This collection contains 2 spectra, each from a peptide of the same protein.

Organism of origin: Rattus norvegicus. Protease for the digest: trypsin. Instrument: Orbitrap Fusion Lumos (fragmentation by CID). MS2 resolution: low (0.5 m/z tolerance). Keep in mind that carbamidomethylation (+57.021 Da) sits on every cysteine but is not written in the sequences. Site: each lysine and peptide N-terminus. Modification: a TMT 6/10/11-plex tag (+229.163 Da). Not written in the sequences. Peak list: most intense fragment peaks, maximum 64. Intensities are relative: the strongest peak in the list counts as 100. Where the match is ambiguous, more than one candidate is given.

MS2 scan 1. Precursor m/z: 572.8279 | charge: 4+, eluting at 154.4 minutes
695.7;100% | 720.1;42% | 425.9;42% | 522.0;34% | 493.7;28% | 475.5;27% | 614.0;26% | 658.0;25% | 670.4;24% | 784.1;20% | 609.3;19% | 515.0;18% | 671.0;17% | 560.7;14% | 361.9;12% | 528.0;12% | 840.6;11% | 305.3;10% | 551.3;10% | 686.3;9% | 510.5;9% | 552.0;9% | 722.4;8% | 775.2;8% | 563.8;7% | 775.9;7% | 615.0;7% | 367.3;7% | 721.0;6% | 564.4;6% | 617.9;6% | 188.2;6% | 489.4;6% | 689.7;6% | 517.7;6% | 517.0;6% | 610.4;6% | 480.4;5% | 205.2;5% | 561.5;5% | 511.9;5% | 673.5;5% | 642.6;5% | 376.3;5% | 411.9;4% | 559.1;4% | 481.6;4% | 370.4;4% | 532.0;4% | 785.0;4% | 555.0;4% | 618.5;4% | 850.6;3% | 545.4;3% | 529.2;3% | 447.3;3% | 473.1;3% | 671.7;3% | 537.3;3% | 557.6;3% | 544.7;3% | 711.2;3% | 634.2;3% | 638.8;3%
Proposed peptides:
  HIEIQVLGDKHGNALW 99%
Peak annotations: {"y1": 205.2, "y7++": 528.0, "y9++": 614.0, "y10++": 670.4, "y11++": 720.1, "y12++": 784.1, "y13++": 840.6, "b1": 367.3, "b3": 609.3, "b3++": 305.3, "b4": 722.4, "b4++": 361.9, "b5": 850.6, "b5++": 425.9, "b6++": 475.5, "b9++": 617.9, "b14+++": 658.0, "b15+++": 695.7, "b8-H2O++": 551.3, "b8++ or y13+++": 560.7, "b3 13C": 610.4}

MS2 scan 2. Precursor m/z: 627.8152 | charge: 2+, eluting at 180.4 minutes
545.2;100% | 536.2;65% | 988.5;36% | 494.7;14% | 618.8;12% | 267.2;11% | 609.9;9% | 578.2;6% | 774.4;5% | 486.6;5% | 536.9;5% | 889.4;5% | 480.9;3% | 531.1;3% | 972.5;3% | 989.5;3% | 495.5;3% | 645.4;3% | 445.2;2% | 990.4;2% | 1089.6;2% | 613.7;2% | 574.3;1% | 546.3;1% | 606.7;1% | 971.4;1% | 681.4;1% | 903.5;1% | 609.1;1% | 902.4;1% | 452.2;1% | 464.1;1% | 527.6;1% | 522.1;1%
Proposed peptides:
  CLAAEDVTF 99%
Peak annotations: {"y2": 267.2, "b3": 574.3, "b4": 645.4, "b5": 774.4, "b6": 889.4, "b7": 988.5, "b8": 1089.6, "precursor-H2O++": 618.8, "b7 13C": 989.5}

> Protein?
Propionyl-CoA carboxylase alpha chain, mitochondrial (Pcca, P14882).

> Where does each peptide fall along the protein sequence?
CLAAEDVTF (164-172), HIEIQVLGDKHGNALW (278-293).

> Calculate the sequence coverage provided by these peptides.
That is 25 of 737 residues, so 3%.